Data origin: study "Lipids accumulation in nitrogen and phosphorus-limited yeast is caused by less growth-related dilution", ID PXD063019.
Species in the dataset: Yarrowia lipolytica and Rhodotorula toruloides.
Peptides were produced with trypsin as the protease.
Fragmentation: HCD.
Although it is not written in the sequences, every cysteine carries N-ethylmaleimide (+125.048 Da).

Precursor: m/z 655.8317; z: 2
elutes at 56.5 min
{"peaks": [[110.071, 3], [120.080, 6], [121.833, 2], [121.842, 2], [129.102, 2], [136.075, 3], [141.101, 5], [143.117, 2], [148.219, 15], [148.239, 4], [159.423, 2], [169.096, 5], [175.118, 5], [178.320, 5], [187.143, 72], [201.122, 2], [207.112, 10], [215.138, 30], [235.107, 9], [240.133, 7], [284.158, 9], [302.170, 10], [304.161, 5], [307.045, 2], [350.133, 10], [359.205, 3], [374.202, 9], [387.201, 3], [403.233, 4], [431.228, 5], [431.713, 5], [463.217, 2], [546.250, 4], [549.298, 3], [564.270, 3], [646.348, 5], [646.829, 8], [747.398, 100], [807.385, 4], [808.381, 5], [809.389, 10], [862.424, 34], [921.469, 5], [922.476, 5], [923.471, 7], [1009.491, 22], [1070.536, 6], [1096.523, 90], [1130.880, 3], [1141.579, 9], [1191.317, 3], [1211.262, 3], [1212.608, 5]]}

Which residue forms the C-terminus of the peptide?
R, arginine.

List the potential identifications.
TLSFDPTSSSLR (secure, 99%)

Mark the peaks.
120.080 (imm(F)); 175.118 (y1+); 187.143 (a2+); 201.122 (int(LS)); 207.112 (int(SF-CO)); 215.138 (b2+); 235.107 (int(SF)); 284.158 (b3-H2O+); 302.170 (b3+); 350.133 (int(SFD)); 374.202 (y7++); 431.228 (b4-H2O+); 431.713 (y8++); 463.217 (int(LSFD)); 546.250 (b5-H2O+); 549.298 (y5+); 564.270 (b5+); 646.829 (p-H2O++); 747.398 (y7+); 862.424 (y8+); 1009.491 (y9+); 1096.523 (y10+)